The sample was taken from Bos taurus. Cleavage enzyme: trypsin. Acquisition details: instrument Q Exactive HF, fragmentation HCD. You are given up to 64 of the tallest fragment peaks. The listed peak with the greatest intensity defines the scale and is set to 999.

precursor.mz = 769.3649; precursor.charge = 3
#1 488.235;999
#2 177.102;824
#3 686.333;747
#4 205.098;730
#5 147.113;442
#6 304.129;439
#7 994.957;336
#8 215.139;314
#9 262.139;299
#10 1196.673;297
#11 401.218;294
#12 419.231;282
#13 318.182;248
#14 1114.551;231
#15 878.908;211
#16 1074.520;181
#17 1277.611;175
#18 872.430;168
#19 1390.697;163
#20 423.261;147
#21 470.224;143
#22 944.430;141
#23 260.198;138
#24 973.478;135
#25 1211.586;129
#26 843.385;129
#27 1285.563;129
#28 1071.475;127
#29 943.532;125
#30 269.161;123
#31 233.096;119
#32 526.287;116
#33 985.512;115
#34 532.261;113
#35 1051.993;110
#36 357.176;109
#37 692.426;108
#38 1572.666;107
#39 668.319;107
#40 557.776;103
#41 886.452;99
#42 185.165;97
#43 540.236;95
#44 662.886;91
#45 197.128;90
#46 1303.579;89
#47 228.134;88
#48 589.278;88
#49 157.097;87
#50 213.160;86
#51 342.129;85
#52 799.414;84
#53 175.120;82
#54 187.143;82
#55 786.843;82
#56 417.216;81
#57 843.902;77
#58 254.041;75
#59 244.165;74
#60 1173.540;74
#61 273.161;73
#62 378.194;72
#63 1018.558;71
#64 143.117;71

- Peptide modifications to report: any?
  Yes, carbamidomethylation on C10.

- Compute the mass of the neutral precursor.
  2305.073 Da; that is (m/z − 1.00728) times 3.

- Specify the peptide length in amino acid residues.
  21 residues in total.

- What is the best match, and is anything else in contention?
  1) GFITMALNSC(cam)HTSSLPTPEDK: 99%

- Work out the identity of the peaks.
  147.113 y1, 177.102 a2, 187.143 int IT-CO, 197.128 int IT-H2O, 205.098 b2, 215.139 int IT, 228.134 int LN, 233.096 int TM, 262.139 y2, 304.129 int TMA, 318.182 b3, 342.129 int PED, 401.218 b4-H2O, 417.216 int ITMA, 419.231 b4, 470.224 y4-H2O, 488.235 y4, 532.261 b5-H2O, 589.278 y5, 668.319 y6-H2O, 686.333 y6, 786.843 y14 2+, 799.414 y7, 843.385 y15 2+, 878.908 y16 2+, 886.452 y8, 944.430 y17 2+, 973.478 y9, 994.957 y18 2+, 1071.475 b20-H2O 2+, 1074.520 y10, 1211.586 y11, 1572.666 y14

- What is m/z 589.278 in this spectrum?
  m/z 589.278 corresponds to y5, i.e. the last 5 residues (TPEDK), charge 1+.

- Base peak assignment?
  That peak, m/z 488.235, is y4: the last 4 residues (PEDK), charge 1+.

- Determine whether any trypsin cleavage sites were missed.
  Missed cleavages: none.

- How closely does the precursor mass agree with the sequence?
  Calculation gives m/z 769.3646, hence an error of +0.4 ppm.